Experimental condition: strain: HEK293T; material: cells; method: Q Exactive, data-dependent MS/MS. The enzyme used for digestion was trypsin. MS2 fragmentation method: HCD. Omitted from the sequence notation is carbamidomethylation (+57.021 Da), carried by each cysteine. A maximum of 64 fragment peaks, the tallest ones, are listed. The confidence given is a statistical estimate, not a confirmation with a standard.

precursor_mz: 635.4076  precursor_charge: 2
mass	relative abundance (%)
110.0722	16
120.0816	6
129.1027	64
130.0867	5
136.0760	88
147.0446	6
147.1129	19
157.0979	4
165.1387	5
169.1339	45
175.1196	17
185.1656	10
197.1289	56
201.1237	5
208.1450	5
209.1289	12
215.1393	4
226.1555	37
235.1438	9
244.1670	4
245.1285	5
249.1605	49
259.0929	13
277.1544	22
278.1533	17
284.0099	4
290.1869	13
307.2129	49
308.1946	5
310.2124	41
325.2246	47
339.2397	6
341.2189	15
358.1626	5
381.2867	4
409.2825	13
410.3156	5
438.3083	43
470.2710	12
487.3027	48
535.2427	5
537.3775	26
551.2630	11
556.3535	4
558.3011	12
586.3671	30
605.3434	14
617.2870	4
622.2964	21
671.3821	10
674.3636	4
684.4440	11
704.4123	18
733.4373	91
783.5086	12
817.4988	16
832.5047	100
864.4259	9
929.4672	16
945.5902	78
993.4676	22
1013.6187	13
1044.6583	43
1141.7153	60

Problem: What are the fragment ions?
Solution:
* 147.1129 = y1 +K
* 487.3027 = y4 +PSR
* 586.3671 = y5 +V
* 733.4373 = y6 +F
* 832.5047 = y7 +V
* 945.5902 = y8 +I
* 1044.6583 = y9 +V
* 1141.7153 = y10 +P
* 226.1555 = b2 +KP
* 325.2246 = b3 +V
* 438.3083 = b4 +I
* 537.3775 = b5 +V
* 684.4440 = b6 +F
* 783.5086 = b7 +V
* 129.1027 = y1-H2O
* 130.0867 = y1-NH3
* 470.2710 = y4-NH3
* 208.1450 = b2-H2O
* 209.1289 = b2-NH3
* 307.2129 = b3-H2O
* 308.1946 = b3-NH3
* 410.3156 = a4
* 169.1339 = int(PV-CO)
* 197.1289 = int(PV)
* 310.2124 = int(PVI)
* 409.2825 = int(PVIV)
* 556.3535 = int(PVIVF)
* 120.0816 = imm. F

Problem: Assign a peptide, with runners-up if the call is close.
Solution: KPVIVFVPSRK
Confidence: 0.99
Also possible: none close